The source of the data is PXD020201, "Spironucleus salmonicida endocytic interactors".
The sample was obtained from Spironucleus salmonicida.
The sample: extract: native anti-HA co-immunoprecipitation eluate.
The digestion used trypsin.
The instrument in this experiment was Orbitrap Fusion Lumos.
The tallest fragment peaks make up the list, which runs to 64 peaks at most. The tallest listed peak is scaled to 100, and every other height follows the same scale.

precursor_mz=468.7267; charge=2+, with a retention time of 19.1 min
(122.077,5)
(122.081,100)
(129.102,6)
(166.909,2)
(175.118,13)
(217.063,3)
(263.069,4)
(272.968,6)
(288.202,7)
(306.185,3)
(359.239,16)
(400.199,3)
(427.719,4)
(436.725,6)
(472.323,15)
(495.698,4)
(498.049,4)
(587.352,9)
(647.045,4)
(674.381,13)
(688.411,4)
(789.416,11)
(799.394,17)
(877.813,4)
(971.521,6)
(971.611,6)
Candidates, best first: {"M(+15.99)DSDLALR": 0.99}
Modifications: oxidation on M1
Elemental formula: C37H65N11O15S
Calculated mass: 935.4382 Da
Error: +0.7 ppm
Explained intensity: 30%
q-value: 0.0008
From protein: Uncharacterized protein (SS50377_12728, V6LRE1)
Location: 20-27
Protein's organism: Spironucleus salmonicida
Neutral mass: 935.439 Da
Order not shown by the fragments: M1-D2
Fragment annotation:
| m/z | ion |
|---|---|
| 175.118 | y1 |
| 288.202 | y2 |
| 359.239 | y3 |
| 472.323 | y4 |
| 587.352 | y5 |
| 674.381 | y6 |
| 263.069 | b2 |
| 436.725 | precursor-CH4SO++ |